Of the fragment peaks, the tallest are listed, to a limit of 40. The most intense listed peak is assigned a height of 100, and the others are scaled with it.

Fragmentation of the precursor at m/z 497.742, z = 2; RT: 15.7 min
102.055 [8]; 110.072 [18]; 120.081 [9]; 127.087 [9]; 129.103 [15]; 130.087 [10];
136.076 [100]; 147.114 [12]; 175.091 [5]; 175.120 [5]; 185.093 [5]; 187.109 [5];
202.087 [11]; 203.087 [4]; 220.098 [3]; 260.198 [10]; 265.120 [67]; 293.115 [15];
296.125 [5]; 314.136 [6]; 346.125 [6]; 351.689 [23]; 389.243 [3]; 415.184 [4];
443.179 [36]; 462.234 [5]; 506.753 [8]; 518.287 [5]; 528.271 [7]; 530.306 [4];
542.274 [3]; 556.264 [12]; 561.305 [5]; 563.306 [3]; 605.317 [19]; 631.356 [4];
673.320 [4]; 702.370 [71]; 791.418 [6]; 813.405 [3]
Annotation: y1 147.114 | y2 260.198 | y3 389.243 | y4 518.287 | y5 605.317 | y6 702.370 | y6 2+ 351.689 | b2 293.115 | y1-H2O 129.103 | y1-NH3 130.087 | y7-H2O 813.405 | a2 265.120 | int(PS) 185.093 | int(EPS-H2O) 296.125 | int(EPS) 314.136 | int(SEE) 346.125 | int(EPSE) 443.179 | int(PSEEI) 556.264 | imm E 102.055 | imm Y 136.076
Ranking:
1) YEPSEEIK (99%)
Mods: none; Chemical formula: C44H67N9O17; Backbone bonds with an ion: 6 of 7; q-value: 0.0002

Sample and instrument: Sampled organism(s): Saccharomyces cerevisiae. Conditions of this sample: material: mitochondria; genotype: fmp40 deletion; method: Orbitrap Exploris 480, DDA positive mode. The digesting enzyme was trypsin. Fragmentation type: HCD.